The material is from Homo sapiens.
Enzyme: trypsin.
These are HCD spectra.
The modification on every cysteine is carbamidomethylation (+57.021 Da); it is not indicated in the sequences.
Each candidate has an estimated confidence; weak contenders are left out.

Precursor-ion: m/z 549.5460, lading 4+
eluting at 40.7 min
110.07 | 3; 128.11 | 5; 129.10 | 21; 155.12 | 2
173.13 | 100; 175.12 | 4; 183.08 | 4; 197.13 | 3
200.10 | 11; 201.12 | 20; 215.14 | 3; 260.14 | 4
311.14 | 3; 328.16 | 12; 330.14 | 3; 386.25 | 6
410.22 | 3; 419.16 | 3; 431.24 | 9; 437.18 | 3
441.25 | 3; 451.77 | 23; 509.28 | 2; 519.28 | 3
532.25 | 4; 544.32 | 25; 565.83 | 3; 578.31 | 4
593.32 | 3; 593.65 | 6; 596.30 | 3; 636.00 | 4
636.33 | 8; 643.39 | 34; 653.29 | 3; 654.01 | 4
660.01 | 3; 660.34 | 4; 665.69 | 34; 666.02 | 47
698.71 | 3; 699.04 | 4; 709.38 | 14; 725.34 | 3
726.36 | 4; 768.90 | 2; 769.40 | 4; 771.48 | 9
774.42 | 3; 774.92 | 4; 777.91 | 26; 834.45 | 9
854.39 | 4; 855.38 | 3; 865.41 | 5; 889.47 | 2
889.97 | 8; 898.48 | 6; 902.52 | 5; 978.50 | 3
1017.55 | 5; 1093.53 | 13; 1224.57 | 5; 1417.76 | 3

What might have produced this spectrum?
- TVAQQIHGTEIDMKVIQQR (0.99)

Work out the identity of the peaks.
m/z 173.13: a2
m/z 666.02: y17^3+ iso1
m/z 665.69: y17^3+
m/z 643.39: y5
m/z 777.91: y13^2+
m/z 544.32: y4
m/z 451.77: y7^2+
m/z 201.12: b2
m/z 709.38: y12^2+
m/z 328.16: int. AQQ
m/z 200.10: int. AQ
m/z 771.48: y6
m/z 834.45: y14^2+
m/z 431.24: y3
m/z 889.97: y15-NH3^2+
m/z 898.48: y15^2+
m/z 386.25: y6^2+
m/z 902.52: y7
m/z 1017.55: y8
m/z 699.04: y18^3+ iso1
m/z 175.12: y1
m/z 260.14: int. MK
m/z 769.40: y13-H2O^2+ iso1
m/z 1417.76: y12
m/z 441.25: int. AQQI
m/z 565.83: y9^2+
m/z 110.07: Imm-H
m/z 698.71: y18^3+
m/z 509.28: y8^2+
m/z 889.47: y15-H2O^2+
m/z 768.90: y13-H2O^2+

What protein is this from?
Guanylate cyclase soluble subunit beta-1 (GUCY1B1, Q02153), residues 152 to 170.

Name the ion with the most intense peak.
m/z 173.13 is due to a2, that is, the first 2 residues (TV), charge 1+, minus CO.